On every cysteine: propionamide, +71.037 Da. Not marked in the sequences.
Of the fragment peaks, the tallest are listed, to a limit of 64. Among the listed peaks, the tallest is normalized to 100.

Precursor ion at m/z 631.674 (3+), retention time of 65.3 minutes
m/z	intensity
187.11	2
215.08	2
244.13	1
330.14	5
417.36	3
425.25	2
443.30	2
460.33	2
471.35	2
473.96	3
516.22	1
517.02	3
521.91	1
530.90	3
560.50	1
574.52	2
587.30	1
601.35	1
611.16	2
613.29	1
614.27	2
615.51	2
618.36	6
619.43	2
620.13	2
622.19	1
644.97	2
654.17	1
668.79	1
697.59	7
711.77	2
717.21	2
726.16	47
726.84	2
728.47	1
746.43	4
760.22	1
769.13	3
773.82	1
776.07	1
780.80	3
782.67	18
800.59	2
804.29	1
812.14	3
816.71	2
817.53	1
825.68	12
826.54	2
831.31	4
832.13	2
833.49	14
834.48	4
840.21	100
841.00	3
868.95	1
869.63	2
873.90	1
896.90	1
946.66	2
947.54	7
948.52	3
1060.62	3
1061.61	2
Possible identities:
* TLDLGGDKFISQFNLPK | firm, 99%
Molecular formula: C87H137N21O26 | Matched intensity: 78% | Neutral mass: 1892.000 Da | Residues whose order the peaks leave open: T1-L2, G6-F9, F13-N14, P16-K17
Assignments:
187.11,a2
215.08,b2
330.14,b3
417.36,y7++
443.30,b4
473.96,y8++
530.90,b10++
618.36,y5
619.43,y5 isotope
697.59,y12++
726.16,y13++
746.43,y6
769.13,b14++
782.67,y14++
825.68,b15++
833.49,y7
834.48,y7 isotope
840.21,y15++
946.66,y8
947.54,b9
948.52,b9 isotope
1060.62,b10
1061.61,b10 isotope

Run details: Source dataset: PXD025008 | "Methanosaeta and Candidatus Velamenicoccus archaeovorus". Recorded for this sample: run type: fraction series; organism: Methanosaeta and Candidatus Velamenicoccus archaeovorus (enrichment culture); material: cells; medium: methanogenic medium with limonene as carbon source; extract: 10 000 S pellet (10kS cells); fraction: gel slice 04. Protease for the digest: trypsin. Instrument: LTQ Orbitrap Velos, CID. Fragment m/z values are accurate only to about 0.5.